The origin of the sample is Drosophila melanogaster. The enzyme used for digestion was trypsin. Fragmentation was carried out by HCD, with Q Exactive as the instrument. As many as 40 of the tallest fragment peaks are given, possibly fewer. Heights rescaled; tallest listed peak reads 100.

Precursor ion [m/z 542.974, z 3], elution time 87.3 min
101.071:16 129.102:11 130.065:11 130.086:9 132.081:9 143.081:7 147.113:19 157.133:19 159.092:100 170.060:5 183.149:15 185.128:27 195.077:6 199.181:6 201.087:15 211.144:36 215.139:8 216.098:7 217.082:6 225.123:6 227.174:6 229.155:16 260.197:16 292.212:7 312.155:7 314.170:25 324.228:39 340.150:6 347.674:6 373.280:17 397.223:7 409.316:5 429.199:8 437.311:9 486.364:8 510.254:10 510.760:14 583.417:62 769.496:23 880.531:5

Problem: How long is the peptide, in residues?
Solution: 14 amino acid residues.

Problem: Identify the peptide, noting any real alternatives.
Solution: IAELDTSQWPLLLK
Probability correct: 0.99
Other possibilities: none close

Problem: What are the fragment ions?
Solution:
imm(Q): 101.071
y1-H2O+: 129.102
y1-NH3+: 130.086
y1+: 147.113
a2+: 157.133
imm(W): 159.092
internal PL-CO: 183.149
b2+: 185.128
internal LL-CO: 199.181
internal AE: 201.087
internal PL: 211.144
internal SQ: 216.098
internal DT: 217.082
internal LL: 227.174
y2+: 260.197
y5++: 292.212
b3+: 314.170
internal PLL: 324.228
y3+: 373.280
internal WPL: 397.223
internal AELD: 429.199
internal PLLL: 437.311
y4+: 486.364
y5+: 583.417
y6+: 769.496
y7-NH3+: 880.531

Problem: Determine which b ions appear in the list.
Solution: b2 and b3.

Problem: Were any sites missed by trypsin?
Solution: No, none.

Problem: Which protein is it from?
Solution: H/ACA ribonucleoprotein complex subunit 4 (Nop60B, O44081), residues 42 to 55; it is shared, with other genes numbering 1.

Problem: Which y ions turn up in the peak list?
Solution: y1, y2, y3, y4, y5 and y6.